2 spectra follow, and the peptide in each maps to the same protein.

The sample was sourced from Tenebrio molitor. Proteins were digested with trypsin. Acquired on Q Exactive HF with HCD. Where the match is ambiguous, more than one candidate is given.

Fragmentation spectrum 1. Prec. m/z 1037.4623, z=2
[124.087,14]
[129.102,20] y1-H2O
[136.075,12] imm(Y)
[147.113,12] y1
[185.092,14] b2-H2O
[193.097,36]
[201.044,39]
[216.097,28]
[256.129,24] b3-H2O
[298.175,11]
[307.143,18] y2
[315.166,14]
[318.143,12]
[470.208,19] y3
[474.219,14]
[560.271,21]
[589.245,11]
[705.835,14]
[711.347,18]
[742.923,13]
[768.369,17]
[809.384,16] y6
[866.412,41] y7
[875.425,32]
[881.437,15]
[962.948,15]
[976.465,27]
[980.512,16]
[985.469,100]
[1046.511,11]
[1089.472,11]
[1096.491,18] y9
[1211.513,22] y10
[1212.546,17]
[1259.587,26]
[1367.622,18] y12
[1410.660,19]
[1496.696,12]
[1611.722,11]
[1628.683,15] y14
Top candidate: TTATATC[Carbamidomethyl]GVDTEGPELYC[Carbamidomethyl]K
Est. probability: 0.99
Other candidates: none

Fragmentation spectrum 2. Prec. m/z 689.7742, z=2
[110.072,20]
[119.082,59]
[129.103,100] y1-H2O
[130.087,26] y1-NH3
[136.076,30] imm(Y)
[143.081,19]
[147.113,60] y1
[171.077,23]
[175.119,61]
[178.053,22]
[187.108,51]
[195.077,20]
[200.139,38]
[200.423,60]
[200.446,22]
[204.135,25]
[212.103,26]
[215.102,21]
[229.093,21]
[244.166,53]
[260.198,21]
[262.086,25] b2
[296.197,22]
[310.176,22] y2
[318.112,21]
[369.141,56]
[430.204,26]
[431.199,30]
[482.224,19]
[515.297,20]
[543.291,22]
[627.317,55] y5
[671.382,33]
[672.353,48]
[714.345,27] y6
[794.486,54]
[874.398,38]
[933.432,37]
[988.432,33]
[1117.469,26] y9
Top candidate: TC[Carbamidomethyl]DQC[Carbamidomethyl]SPGYYK
Est. probability: 0.99
Other candidates: none

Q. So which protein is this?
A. Laminin subunit alpha (GEV33_008053, A0A8J6HHA1).